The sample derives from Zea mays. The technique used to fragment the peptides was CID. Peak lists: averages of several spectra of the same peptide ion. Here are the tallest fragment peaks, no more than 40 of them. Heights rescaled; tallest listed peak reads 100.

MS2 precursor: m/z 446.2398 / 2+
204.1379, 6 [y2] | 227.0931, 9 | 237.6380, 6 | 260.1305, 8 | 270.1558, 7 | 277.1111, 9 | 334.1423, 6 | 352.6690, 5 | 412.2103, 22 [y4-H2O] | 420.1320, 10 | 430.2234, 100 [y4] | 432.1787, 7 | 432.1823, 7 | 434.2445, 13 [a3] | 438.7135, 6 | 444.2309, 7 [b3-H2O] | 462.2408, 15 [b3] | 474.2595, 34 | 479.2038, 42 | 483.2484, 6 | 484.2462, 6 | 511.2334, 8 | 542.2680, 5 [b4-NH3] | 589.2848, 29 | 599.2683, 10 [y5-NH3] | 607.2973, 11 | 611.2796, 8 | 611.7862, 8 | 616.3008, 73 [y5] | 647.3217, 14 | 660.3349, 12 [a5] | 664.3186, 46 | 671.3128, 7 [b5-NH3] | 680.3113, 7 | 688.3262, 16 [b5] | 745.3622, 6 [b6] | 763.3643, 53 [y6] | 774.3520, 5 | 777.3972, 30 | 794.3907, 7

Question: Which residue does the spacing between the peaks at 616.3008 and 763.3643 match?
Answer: The step is 147.0635; phenylalanine (F) has residue mass 147.0684 and matches it.

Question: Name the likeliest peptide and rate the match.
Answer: KFWPEGK
P(correct): 99%

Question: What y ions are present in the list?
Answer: y2, y4, y5 and y6.

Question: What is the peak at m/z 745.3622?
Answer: The peak at m/z 745.3622 is b6: the first 6 residues (KFWPEG), charge 1+.

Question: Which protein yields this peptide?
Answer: Polyamine oxidase 1 (MPAO1, O64411), residues 336 to 342.

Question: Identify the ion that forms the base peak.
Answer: m/z 430.2234 is due to y4, that is, the last 4 residues (PEGK), charge 1+.